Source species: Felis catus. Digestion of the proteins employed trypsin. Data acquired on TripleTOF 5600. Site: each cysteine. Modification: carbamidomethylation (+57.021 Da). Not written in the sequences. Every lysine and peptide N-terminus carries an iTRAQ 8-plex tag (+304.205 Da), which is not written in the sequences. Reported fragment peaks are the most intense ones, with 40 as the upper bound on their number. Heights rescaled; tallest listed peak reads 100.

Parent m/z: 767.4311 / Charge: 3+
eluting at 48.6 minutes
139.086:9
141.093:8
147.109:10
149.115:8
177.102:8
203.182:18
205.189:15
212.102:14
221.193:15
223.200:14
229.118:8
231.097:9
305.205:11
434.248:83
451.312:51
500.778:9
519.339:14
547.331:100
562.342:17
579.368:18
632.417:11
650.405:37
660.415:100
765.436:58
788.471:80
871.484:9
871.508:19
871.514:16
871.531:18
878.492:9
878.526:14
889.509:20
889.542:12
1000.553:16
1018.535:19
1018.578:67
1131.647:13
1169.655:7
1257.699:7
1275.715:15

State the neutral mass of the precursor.
That works out to 2299.271 Da: (m/z − 1.00728) × 3.

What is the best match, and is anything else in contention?
ELLQTELSGFLDAQK
How sure: 0.99

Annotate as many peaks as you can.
{"451.312": "y1", "579.368": "y2", "650.405": "y3", "765.436": "y4", "878.526": "y5", "1169.655": "y8", "434.248": "b1", "547.331": "b2", "660.415": "b3", "788.471": "b4", "889.542": "b5", "1018.578": "b6", "1131.647": "b7", "1275.715": "b9", "562.342": "y2-NH3", "871.514": "b5-H2O", "1000.553": "b6-H2O", "1257.699": "b9-H2O", "519.339": "a2", "632.417": "a3", "231.097": "TE internal"}

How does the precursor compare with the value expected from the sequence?
Using the theoretical m/z of 767.4368, one obtains an error of -7.4 ppm.

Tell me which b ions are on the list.
b1, b2, b3, b4, b5, b6, b7 and b9.